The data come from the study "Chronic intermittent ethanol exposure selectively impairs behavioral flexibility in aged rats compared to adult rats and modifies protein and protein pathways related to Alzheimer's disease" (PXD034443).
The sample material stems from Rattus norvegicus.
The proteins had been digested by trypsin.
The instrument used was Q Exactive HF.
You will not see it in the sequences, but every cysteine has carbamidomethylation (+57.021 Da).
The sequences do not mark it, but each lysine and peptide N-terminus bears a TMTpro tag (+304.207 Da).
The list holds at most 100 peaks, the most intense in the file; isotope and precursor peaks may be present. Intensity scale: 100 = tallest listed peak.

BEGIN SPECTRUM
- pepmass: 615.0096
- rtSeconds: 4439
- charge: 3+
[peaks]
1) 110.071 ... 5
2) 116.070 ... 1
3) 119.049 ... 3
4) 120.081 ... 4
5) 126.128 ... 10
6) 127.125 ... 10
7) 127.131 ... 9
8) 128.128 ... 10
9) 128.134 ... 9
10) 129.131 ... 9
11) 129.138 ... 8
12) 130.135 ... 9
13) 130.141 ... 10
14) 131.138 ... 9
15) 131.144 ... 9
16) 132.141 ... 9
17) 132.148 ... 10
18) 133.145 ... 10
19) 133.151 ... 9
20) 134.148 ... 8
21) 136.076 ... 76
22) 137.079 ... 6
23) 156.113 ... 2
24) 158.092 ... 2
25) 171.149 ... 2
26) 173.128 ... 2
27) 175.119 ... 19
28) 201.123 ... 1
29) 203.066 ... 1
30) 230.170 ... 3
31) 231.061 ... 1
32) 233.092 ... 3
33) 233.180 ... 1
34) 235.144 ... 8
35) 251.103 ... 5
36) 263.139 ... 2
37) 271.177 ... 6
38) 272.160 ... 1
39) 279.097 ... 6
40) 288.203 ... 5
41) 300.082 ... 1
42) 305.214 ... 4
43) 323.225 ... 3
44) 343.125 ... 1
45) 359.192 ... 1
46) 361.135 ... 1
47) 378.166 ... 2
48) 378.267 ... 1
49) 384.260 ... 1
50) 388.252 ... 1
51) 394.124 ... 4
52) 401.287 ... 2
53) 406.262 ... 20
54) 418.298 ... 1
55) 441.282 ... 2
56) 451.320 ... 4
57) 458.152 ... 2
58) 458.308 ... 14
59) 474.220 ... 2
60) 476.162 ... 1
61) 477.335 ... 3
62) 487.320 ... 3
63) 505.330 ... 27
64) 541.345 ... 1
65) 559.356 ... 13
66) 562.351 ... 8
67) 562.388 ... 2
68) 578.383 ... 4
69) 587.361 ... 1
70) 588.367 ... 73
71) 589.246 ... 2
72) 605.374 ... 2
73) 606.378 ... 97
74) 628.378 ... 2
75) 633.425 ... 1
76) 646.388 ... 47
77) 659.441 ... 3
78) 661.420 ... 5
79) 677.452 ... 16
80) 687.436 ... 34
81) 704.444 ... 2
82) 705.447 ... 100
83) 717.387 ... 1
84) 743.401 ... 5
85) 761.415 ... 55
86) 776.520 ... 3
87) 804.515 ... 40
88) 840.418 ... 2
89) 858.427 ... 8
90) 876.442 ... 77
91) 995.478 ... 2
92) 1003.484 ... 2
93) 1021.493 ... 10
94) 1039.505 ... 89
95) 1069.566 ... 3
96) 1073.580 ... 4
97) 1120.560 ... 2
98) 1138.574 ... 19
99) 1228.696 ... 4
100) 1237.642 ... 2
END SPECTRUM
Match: TVTVVYDDSTGLIR - high, 99%
Mods: only the fixed ones
Chemical formula: C75[13C]7H136N18[15N]2O27
Error: +0.6 ppm
Explained intensity: 93%
Bond coverage: 13 of 13
Order not shown by the fragments: none
Annotation:
| m/z | ion |
|---|---|
| 126.128 | tag reporter |
| 127.125 | tag reporter |
| 127.131 | tag reporter |
| 128.128 | tag reporter |
| 128.134 | tag reporter |
| 129.131 | tag reporter |
| 129.138 | tag reporter |
| 130.135 | tag reporter |
| 130.141 | tag reporter |
| 131.138 | tag reporter |
| 131.144 | tag reporter |
| 132.141 | tag reporter |
| 132.148 | tag reporter |
| 133.145 | tag reporter |
| 133.151 | tag reporter |
| 134.148 | tag reporter |
| 136.076 | Imm-Y |
| 137.079 | Imm-Y isotope |
| 158.092 | y_1-NH3 |
| 173.128 | internal-VT-CO |
| 175.119 | y_1 |
| 201.123 | internal-VT |
| 203.066 | internal-DS |
| 231.061 | internal-DD |
| 235.144 | internal-VY-CO |
| 251.103 | internal-YD-CO |
| 263.139 | internal-VY |
| 271.177 | y_2-NH3 |
| 272.160 | internal-TGL |
| 279.097 | internal-YD |
| 288.203 | y_2 |
| 305.214 | tag ion |
| 359.192 | internal-STGL |
| 361.135 | internal-DSTG |
| 378.166 | internal-VYD |
| 378.267 | a_1 |
| 384.260 | y_3-NH3 |
| 394.124 | internal-YDD |
| 401.287 | y_3 |
| 406.262 | b_1 |
| 441.282 | y_4-NH3 |
| 458.308 | y_4 |
| 477.335 | a_2 |
| 487.320 | b_2-H2O |
| 505.330 | b_2 |
| 541.345 | y_5-H2O |
| 559.356 | y_5 |
| 578.383 | a_3 |
| 588.367 | b_3-H2O |
| 606.378 | b_3 |
| 628.378 | y_6-H2O |
| 646.388 | y_6 |
| 677.452 | a_4 |
| 687.436 | b_4-H2O |
| 705.447 | b_4 |
| 743.401 | y_7-H2O |
| 761.415 | y_7 |
| 776.520 | a_5 |
| 804.515 | b_5 |
| 858.427 | y_8-H2O |
| 876.442 | y_8 |
| 1021.493 | y_9-H2O |
| 1039.505 | y_9 |
| 1120.560 | y_10-H2O |
| 1138.574 | y_10 |
| 1237.642 | y_11 |